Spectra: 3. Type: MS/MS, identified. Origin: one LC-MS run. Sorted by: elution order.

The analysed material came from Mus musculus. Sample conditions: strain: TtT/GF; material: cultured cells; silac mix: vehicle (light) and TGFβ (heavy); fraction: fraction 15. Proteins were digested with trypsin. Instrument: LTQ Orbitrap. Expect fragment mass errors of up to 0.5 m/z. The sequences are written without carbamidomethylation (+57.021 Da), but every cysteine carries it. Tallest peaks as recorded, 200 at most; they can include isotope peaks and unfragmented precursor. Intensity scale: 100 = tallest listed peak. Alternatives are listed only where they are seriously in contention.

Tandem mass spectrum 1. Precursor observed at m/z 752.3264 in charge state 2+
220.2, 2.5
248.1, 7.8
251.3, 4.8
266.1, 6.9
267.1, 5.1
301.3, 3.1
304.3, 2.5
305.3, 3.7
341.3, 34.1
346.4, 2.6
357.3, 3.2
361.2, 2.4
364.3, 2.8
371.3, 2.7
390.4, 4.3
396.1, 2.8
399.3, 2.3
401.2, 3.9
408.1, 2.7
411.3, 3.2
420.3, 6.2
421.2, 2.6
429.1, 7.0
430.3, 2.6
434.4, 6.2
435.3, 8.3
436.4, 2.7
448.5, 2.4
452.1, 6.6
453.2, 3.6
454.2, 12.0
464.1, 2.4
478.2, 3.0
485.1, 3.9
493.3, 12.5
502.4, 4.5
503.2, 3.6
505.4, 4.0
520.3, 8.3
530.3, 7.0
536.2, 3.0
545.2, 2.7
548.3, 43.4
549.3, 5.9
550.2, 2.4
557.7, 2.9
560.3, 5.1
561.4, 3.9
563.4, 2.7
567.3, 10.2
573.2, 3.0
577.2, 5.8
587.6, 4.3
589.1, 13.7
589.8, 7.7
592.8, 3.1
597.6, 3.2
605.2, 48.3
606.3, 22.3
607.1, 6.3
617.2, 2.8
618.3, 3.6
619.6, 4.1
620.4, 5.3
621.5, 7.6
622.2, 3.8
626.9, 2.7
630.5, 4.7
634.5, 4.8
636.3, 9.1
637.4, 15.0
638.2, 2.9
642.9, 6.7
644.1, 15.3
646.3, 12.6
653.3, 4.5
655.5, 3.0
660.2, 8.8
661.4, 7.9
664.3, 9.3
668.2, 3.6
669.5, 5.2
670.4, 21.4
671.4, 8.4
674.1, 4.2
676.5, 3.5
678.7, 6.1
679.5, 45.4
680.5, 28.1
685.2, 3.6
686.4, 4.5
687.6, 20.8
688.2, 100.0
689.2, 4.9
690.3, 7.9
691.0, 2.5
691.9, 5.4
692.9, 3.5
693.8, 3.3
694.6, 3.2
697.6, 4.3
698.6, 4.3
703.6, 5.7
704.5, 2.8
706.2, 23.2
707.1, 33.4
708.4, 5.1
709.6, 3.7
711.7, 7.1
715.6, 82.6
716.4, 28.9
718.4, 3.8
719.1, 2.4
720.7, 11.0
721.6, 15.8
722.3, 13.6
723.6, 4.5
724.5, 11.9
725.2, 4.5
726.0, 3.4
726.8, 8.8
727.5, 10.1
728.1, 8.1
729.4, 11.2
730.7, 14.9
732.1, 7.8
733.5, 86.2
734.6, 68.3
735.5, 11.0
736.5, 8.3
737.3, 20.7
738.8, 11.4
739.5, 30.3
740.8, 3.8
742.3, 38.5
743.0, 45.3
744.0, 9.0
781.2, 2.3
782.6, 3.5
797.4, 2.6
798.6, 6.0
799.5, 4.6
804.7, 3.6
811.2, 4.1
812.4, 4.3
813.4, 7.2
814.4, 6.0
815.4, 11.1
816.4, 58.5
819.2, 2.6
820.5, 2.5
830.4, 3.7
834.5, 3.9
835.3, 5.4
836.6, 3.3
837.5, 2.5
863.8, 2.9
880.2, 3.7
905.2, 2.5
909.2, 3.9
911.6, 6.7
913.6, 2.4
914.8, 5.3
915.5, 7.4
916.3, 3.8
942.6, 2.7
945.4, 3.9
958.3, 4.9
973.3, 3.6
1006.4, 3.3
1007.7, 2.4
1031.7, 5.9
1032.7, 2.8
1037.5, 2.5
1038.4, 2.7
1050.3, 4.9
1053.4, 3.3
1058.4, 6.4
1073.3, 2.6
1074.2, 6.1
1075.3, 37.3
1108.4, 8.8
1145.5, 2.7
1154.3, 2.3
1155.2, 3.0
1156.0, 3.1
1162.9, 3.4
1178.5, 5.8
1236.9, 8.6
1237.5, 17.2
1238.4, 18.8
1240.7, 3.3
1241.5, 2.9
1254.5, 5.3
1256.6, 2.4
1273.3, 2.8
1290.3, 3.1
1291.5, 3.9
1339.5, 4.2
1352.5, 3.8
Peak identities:
b6 688.2
y6 816.4
parent-H2O++ 743.0
y8 1075.3
b6-H2O 670.4
y9 1238.4
b10 1237.5
b5 589.1
b9 1108.4
b6-H2O M+1 671.4
b3-H2O 248.1
y7 915.5
b4 429.1
b3 266.1
b6 M+1 689.2
b8 945.4
y7 M+1 916.3
y3 396.1
b4 M+1 430.3
Putative peptide: GAHYCVPCYENK[+6.0201] [secure]

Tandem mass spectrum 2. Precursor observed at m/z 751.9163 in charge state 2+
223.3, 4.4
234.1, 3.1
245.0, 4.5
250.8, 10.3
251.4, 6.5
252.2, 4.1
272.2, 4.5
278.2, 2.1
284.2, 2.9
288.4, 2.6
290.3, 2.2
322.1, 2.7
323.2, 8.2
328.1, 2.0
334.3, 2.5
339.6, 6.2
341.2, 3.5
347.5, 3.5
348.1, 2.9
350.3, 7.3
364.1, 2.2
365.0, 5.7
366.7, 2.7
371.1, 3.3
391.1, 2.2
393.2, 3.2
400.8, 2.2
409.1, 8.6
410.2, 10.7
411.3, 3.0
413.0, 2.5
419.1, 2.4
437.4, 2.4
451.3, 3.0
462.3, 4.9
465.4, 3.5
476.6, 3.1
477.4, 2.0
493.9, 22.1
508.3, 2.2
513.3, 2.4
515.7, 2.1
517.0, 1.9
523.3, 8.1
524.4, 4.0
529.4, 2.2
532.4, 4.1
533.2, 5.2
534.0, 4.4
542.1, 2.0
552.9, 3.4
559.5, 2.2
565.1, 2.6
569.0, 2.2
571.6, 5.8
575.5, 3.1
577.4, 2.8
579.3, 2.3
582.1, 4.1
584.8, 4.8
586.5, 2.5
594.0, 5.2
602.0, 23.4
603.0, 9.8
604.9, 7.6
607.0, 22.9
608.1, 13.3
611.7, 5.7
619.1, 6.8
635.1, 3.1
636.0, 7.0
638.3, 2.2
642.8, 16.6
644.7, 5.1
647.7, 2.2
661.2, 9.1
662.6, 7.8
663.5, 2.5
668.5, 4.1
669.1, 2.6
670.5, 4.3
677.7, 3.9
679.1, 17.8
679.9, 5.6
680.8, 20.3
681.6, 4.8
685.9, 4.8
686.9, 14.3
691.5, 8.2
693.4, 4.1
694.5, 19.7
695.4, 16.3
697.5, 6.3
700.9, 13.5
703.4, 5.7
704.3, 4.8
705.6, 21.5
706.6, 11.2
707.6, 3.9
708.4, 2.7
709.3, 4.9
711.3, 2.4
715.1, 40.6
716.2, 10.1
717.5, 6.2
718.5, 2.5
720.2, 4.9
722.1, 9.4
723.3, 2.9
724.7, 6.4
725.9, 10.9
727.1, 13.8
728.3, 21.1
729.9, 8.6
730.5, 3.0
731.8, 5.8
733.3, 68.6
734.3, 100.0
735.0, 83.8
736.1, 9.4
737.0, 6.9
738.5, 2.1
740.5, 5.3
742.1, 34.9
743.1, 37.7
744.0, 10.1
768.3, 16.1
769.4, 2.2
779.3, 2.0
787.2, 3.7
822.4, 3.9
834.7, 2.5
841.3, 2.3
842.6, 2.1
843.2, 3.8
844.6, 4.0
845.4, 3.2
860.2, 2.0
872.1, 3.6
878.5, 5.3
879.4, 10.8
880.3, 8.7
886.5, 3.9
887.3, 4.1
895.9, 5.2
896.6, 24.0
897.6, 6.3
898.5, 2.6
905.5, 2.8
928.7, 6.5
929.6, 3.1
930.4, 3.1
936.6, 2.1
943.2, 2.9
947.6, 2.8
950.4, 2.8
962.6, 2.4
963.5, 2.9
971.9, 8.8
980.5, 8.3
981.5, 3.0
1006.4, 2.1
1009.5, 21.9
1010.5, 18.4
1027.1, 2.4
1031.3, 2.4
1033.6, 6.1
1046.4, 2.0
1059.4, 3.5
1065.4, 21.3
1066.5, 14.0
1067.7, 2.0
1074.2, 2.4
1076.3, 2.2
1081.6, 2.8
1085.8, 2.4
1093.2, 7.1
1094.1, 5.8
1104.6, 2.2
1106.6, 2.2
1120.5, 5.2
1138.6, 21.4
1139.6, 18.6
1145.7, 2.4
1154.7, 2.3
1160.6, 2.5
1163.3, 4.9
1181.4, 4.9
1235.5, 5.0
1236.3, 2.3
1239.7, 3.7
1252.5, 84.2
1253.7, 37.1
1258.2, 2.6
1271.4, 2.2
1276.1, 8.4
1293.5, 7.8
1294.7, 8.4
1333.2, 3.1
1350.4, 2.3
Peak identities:
y12 1252.5
b6 735.0
parent-H2O++ 743.1
y12 M+1 1253.7
y9 896.6
b5 607.0
b4 493.9
y10 1009.5
y11 1138.6
y11 M+1 1139.6
y8 768.3
b8 or y9-NH3 879.4
y4 410.2
b2 250.8
b6 M+1 736.1
b9 980.5
y3 323.2
y5 523.3
b12 1293.5
y9 M+1 897.6
b3 365.0
y4 M+1 411.3
b9 M+1 981.5
b3-NH3 348.1
y8 M+1 769.4
Putative peptide: LHNELQSGTLSLGK[+6.0201] [secure]

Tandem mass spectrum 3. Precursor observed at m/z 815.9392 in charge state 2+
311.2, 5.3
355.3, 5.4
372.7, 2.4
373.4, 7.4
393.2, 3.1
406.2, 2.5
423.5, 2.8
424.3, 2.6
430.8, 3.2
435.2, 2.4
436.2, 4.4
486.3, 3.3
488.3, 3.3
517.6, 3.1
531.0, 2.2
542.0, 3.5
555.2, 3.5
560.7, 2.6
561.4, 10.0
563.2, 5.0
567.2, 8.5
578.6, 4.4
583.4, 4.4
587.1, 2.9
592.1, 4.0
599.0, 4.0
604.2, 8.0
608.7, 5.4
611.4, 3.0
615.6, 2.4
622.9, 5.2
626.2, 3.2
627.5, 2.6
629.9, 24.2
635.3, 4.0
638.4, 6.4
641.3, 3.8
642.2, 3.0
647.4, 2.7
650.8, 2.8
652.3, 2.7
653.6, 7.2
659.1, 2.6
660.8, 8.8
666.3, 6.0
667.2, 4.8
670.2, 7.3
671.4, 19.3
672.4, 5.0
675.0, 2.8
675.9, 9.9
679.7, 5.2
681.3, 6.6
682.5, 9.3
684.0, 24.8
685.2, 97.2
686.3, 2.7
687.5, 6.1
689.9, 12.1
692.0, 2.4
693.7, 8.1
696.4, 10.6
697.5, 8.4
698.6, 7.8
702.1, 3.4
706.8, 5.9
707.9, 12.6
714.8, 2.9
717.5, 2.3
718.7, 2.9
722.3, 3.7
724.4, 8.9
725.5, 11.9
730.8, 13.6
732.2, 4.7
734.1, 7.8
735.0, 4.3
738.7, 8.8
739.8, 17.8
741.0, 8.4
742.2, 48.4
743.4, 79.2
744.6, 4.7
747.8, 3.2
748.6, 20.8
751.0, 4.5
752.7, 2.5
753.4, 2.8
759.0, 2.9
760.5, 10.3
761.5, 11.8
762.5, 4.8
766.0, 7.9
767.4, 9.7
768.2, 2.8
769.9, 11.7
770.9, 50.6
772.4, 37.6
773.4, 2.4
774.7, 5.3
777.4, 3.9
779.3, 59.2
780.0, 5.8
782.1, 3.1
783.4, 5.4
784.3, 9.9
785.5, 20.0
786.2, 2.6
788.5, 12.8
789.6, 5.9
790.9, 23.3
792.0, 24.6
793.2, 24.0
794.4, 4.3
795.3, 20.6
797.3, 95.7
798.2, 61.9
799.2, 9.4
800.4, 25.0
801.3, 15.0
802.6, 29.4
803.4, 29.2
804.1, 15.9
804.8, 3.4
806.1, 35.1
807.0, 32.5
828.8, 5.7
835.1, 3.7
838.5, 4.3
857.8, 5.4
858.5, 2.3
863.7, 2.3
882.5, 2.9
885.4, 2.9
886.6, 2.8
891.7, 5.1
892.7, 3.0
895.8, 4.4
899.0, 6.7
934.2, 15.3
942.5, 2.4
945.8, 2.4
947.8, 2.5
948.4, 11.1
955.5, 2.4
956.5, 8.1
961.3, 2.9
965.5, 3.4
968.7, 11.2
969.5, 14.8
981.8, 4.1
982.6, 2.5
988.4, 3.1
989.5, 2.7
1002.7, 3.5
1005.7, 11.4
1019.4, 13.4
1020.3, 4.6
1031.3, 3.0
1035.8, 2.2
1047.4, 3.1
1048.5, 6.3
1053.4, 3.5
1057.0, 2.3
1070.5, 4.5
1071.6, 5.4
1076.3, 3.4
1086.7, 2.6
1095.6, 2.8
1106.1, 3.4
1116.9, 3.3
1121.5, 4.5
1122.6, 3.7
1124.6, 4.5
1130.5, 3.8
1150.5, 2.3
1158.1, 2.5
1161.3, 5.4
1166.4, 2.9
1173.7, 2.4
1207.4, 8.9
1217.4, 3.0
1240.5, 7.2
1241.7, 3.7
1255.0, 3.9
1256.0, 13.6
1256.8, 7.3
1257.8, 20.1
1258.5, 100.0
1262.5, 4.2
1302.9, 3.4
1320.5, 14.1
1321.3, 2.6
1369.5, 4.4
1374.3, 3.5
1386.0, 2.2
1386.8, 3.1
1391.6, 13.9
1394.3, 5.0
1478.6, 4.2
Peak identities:
y11 1258.5
y13++ 742.2
y11++ 629.9
y7-H2O 785.5
b11 1320.5
b12 1391.6
y5 561.4
b10 1207.4
y3 311.2
b9 1070.5
b5 583.4
y12 1386.8
b11 M+1 1321.3
Putative peptide: FPQPLNMLEHLASK[+6.0201] [secure]